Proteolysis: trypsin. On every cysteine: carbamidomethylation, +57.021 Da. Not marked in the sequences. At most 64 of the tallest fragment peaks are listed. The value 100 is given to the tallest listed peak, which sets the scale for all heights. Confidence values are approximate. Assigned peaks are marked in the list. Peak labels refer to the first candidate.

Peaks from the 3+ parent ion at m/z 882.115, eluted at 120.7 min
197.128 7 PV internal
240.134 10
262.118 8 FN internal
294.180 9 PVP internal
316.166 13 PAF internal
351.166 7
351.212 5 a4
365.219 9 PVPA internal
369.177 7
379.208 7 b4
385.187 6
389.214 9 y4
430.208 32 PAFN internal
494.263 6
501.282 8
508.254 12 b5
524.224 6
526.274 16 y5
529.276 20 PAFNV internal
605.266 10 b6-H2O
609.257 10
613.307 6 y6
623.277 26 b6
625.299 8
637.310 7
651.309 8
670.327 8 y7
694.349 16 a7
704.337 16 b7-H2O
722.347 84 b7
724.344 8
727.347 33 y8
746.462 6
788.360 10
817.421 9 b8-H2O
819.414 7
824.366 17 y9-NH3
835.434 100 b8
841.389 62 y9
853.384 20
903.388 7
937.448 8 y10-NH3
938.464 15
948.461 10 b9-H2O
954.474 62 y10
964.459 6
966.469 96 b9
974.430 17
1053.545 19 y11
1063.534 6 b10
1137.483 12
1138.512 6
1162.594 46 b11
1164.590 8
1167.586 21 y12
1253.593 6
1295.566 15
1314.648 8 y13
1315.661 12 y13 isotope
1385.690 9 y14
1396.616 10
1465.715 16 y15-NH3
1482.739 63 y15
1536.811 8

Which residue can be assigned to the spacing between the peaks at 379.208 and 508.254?
Here the gap is 129.046, a match for glutamate (E) with its residue mass of 129.043.

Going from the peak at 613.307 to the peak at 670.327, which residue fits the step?
Gap of 57.020 observed, consistent with residue mass 57.021 for glycine (G).

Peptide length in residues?
It has 26 residues.

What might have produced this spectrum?
1. LAGHEDVIMPVPAFNVINGGSHAGNK: 99%

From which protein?
Enolase (ENO, Q27877), residues 137 to 162.

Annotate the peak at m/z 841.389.
The signal at m/z 841.389 corresponds to y9, namely the last 9 residues (NGGSHAGNK), charge 1+.

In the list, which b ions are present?
b4, b5, b6, b7, b8, b9, b10 and b11.

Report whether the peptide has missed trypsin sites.
Zero missed sites.